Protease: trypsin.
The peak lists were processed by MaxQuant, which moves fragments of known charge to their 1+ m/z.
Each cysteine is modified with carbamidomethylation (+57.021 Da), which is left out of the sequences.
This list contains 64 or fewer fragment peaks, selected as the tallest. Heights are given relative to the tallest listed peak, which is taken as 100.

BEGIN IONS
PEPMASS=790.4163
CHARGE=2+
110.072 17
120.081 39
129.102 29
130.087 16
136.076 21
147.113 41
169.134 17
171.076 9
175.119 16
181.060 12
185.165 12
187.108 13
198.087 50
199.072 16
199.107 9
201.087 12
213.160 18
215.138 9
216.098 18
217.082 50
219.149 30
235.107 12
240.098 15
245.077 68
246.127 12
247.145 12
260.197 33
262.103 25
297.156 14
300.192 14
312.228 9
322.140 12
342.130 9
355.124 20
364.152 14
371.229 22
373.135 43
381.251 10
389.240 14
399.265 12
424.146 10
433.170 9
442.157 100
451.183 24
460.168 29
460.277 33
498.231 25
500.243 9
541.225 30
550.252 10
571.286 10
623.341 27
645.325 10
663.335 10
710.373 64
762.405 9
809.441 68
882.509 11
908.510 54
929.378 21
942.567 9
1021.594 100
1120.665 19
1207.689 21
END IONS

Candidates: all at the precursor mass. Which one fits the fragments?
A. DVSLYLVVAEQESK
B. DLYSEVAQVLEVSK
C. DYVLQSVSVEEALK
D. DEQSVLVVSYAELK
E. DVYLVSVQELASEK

It is D, DEQSVLVVSYAELK. The b and y ions that match come to 1 for A, 1 for B, 3 for C, 14 for D and 1 for E.

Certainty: 0.99
Peak annotations: 129.102 y1-H2O; 130.087 y1-NH3; 136.076 immonium Y; 147.113 y1; 185.165 int(VL-CO); 187.108 int(SV); 198.087 int(QS-H2O); 201.087 int(AE); 213.160 int(VL); 216.098 int(QS); 217.082 a2; 235.107 int(YA); 245.077 b2; 260.197 y2; 300.192 int(SVL); 312.228 int(VLV); 322.140 int(SYA); 355.124 b3-H2O; 364.152 int(YAE); 371.229 y3-H2O; 373.135 b3; 389.240 y3; 442.157 b4-H2O; 451.183 int(SYAE); 460.168 b4; 460.277 y4; 541.225 b5-H2O; 623.341 y5; 710.373 y6; 809.441 y7; 908.510 y8; 1021.594 y9; 1120.665 y10; 1207.689 y11